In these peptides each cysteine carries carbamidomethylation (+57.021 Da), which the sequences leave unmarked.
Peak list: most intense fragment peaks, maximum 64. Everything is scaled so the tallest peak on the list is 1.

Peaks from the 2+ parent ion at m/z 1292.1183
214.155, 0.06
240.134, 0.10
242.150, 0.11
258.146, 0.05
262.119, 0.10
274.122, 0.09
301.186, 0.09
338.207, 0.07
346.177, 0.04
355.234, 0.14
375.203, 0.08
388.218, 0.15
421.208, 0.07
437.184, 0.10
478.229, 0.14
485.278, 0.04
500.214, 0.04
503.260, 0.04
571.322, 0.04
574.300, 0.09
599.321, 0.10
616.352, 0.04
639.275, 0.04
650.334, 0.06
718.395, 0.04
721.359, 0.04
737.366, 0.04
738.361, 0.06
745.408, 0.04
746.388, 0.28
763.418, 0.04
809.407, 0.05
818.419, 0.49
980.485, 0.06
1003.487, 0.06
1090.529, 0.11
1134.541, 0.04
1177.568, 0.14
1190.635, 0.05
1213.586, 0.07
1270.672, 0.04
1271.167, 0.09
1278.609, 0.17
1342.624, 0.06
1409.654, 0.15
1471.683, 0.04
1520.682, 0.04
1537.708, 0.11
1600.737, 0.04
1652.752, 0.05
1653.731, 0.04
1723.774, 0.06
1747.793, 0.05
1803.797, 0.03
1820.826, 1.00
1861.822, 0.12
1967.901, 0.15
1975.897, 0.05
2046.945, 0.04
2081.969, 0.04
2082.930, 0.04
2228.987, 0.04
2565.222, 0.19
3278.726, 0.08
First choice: QLLFNFPADQMTSSGQPFWSGPK - 99%
Mods: none | Calculated mass: 2582.2264 Da | Share of listed intensity explained: 67% | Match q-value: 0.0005 | Protein's organism: Nematostella vectensis | Residues the ladder does not order: Q1-L2, G15-Q16, G21-K23
Marked peaks:
214.155, 0.06 a2
240.134, 0.10 none
242.150, 0.11 b2
258.146, 0.05 none
262.119, 0.10 internal-FN
274.122, 0.09 none
301.186, 0.09 y3
338.207, 0.07 b3-NH3
346.177, 0.04 none
355.234, 0.14 b3
375.203, 0.08 internal-LFN
388.218, 0.15 y4
421.208, 0.07 none
437.184, 0.10 none
478.229, 0.14 none
485.278, 0.04 b4-NH3
500.214, 0.04 none
503.260, 0.04 none
571.322, 0.04 none
574.300, 0.09 y5
599.321, 0.10 b5-NH3
616.352, 0.04 b5
639.275, 0.04 none
650.334, 0.06 none
718.395, 0.04 none
721.359, 0.04 y6
737.366, 0.04 none
738.361, 0.06 none
745.408, 0.04 b6-H2O
746.388, 0.28 b6-NH3
763.418, 0.04 b6
809.407, 0.05 none
818.419, 0.49 y7
980.485, 0.06 none
1003.487, 0.06 y9
1090.529, 0.11 y10
1134.541, 0.04 none
1177.568, 0.14 y11
1190.635, 0.05 none
1213.586, 0.07 none
1270.672, 0.04 none
1271.167, 0.09 none
1278.609, 0.17 y12
1342.624, 0.06 none
1409.654, 0.15 y13
1471.683, 0.04 none
1520.682, 0.04 y14-NH3
1537.708, 0.11 y14
1600.737, 0.04 none
1652.752, 0.05 y15
1653.731, 0.04 none
1723.774, 0.06 y16
1747.793, 0.05 b16-H2O
1803.797, 0.03 y17-NH3
1820.826, 1.00 y17
1861.822, 0.12 none
1967.901, 0.15 y18
1975.897, 0.05 none
2046.945, 0.04 none
2081.969, 0.04 y19
2082.930, 0.04 none
2228.987, 0.04 y20
2565.222, 0.19 none
3278.726, 0.08 none

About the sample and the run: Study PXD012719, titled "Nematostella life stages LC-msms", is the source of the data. Sample species: Nematostella vectensis. Cleaved with trypsin. What were the spectra measured on? Q Exactive. These are deconvoluted peaks, so an ion of higher charge, the precursor included, can appear at its 1+ m/z.